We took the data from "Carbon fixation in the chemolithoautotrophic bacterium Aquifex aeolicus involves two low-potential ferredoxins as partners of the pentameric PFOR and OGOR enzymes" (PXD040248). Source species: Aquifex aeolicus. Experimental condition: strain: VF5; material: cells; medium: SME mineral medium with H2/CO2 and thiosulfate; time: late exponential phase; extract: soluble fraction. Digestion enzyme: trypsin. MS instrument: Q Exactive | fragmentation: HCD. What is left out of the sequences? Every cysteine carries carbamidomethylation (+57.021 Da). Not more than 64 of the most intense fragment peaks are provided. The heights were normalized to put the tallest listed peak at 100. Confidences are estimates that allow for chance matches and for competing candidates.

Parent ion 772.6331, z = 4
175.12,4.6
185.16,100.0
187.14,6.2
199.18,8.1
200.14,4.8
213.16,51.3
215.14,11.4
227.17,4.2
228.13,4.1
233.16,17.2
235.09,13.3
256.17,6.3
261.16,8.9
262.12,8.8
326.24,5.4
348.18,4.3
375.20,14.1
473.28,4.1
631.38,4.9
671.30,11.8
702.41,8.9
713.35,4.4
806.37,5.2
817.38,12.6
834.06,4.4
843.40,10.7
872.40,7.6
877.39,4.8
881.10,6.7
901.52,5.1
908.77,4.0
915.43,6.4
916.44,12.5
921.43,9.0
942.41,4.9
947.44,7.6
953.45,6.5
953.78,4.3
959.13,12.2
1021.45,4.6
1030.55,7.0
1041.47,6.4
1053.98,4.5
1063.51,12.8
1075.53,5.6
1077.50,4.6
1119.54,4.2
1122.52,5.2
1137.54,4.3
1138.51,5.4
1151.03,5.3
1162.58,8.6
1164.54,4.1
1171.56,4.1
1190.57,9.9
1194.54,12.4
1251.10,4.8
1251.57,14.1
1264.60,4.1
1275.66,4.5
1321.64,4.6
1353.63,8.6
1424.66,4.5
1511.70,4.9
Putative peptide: VILFNLSGHGYFDLSAYDKYLHGELTD
How sure: very high, 99%
Competing matches: none found
Precursor error: +0.2 ppm; Matched intensity: 64%; Cleavages seen: 17 of 26; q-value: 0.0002; From protein: Tryptophan synthase beta chain 2 (trpB2, O67409); Order not fixed by the main ion series: V1-I2, G10-L14, Y20-L21, H22-E24, T26-D27
Peak annotations:
| m/z | ion |
|---|---|
| 235.09 | y2 |
| 348.18 | y3 |
| 671.30 | y6 |
| 947.44 | y8 |
| 1075.53 | y9 |
| 1190.57 | y10 |
| 1353.63 | y11 |
| 1424.66 | y12 |
| 1511.70 | y13 |
| 1053.98 | y18^2+ |
| 1122.52 | y19^2+ |
| 1151.03 | y20^2+ |
| 1194.54 | y21^2+ |
| 1251.10 | y22^2+ |
| 872.40 | y23^3+ |
| 921.43 | y24^3+ |
| 959.13 | y25^3+ |
| 213.16 | b2 |
| 326.24 | b3 |
| 185.16 | a2 |
| 187.14 | LT-CO internal |
| 199.18 | IL-CO internal |
| 200.14 | NL-CO internal |
| 215.14 | LT internal |
| 227.17 | IL internal |
| 228.13 | NL internal |
| 233.16 | LF-CO internal |
| 261.16 | LF internal |
| 262.12 | FN internal |
| 375.20 | LFN internal |